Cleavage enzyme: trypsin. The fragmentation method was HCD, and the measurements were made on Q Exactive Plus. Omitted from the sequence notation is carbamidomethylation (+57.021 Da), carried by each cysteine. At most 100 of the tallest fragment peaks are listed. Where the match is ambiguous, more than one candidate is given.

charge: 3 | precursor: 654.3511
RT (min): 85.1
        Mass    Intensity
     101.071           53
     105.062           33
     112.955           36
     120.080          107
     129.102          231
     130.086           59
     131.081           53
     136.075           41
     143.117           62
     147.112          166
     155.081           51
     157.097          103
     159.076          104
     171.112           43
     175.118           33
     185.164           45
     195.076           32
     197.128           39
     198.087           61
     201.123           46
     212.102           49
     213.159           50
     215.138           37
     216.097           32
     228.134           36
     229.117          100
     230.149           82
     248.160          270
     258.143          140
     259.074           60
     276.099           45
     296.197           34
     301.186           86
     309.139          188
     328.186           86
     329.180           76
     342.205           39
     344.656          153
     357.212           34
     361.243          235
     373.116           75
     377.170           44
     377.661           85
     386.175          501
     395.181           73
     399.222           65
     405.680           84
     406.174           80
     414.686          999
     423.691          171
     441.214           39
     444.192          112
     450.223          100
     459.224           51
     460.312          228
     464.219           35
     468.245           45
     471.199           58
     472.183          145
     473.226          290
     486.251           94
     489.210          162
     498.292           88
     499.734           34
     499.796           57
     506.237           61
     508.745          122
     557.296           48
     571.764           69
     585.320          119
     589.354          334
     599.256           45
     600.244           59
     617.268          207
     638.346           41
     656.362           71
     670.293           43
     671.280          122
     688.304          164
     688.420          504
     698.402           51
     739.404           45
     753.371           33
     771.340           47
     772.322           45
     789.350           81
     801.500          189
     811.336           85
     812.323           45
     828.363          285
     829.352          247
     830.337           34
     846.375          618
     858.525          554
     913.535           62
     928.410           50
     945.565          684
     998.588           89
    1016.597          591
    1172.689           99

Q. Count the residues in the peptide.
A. 19 residues.

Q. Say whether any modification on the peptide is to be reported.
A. Yes. To be listed: oxidation on M2.

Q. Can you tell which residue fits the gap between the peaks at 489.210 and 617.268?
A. The two peaks differ by 128.058; this matches glutamine (Q), residue mass 128.059.

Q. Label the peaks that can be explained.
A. [(101.071, "a1+"), (129.102, "y1-H2O+"), (130.086, "y1-NH3+"), (131.081, "internal TG-CO"), (143.117, "internal VA-CO"), (147.112, "y1+"), (157.097, "internal GV"), (159.076, "internal TG"), (171.112, "internal VA"), (185.164, "internal LV-CO"), (197.128, "internal IT-H2O"), (198.087, "internal ASG-H2O"), (201.123, "internal VE-CO"), (212.102, "b2-CH4SO+"), (213.159, "internal LV"), (215.138, "internal IT"), (216.097, "internal ASG"), (228.134, "internal VQ"), (229.117, "internal VE"), (230.149, "y2-H2O+"), (248.160, "y2+"), (258.143, "internal TGV"), (259.074, "b2-NH3+"), (276.099, "b2+"), (328.186, "internal VEV"), (329.180, "internal ATGV"), (357.212, "internal SGLV"), (361.243, "y3+"), (373.116, "b3-NH3+"), (399.222, "internal GLVE"), (460.312, "y4+"), (471.199, "b4-H2O+"), (472.183, "b4-NH3+"), (489.210, "b4+"), (499.796, "y10-H2O++"), (589.354, "y5+"), (599.256, "b5-H2O+"), (600.244, "b5-NH3+"), (617.268, "b5+"), (670.293, "b6-H2O+"), (671.280, "b6-NH3+"), (688.304, "b6+"), (688.420, "y6+"), (771.340, "b7-H2O+"), (772.322, "b7-NH3+"), (789.350, "b7+"), (801.500, "y7+"), (828.363, "b8-H2O+"), (829.352, "b8-NH3+"), (846.375, "b8+"), (858.525, "y8+"), (928.410, "b9-NH3+"), (945.565, "y9+"), (998.588, "y10-H2O+"), (1016.597, "y10+"), (1172.689, "y12+")]

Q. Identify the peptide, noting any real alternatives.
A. QM[Oxidation]NVQATGVASGLVEVITK
Estimated confidence: very high, 99%